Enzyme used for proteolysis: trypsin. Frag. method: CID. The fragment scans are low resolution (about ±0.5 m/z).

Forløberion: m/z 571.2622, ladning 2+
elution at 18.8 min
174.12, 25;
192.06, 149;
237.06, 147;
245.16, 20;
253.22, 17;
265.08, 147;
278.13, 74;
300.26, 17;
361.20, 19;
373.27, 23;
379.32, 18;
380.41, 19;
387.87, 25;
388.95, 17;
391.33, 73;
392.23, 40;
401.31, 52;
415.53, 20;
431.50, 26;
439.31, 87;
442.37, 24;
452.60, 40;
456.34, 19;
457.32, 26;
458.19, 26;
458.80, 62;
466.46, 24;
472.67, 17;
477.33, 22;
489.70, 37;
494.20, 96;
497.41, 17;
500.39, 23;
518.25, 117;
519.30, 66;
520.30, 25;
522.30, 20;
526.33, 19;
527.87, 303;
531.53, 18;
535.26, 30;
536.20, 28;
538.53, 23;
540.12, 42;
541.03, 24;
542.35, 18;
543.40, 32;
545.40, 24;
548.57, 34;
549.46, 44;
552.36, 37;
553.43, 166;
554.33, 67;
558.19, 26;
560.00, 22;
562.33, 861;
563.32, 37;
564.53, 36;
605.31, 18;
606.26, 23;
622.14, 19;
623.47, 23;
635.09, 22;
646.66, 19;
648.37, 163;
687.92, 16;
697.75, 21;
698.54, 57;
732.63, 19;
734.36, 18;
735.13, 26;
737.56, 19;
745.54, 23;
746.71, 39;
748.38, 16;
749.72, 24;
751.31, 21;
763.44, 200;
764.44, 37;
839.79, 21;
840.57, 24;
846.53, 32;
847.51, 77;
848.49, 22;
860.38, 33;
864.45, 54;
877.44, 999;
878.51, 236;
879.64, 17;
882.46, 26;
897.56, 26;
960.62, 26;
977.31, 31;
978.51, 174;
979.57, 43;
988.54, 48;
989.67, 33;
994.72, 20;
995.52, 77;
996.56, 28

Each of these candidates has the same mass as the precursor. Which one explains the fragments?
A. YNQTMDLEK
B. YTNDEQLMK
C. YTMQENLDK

Answer: B (YTNDEQLMK).

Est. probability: 99%
Peaks accounted for: 278.13 -> y2+ +MK, 391.33 -> y3+ +L, 648.37 -> y5+ +EQ, 763.44 -> y6+ +D, 877.44 -> y7+ +N, 439.31 -> y7++, 978.51 -> y8+ +T, 265.08 -> b2+ +YT, 494.20 -> b4+ +ND, 751.31 -> b6+ +EQ, 864.45 -> b7+ +L, 995.52 -> b8+ +M, 860.38 -> y7-NH3+, 606.26 -> b5-NH3+, 237.06 -> a2+, 562.33 -> p-H2O++, 764.44 -> y6+ 13C, 878.51 -> y7+ 13C, 979.57 -> y8+ 13C, 996.56 -> b8+ 13C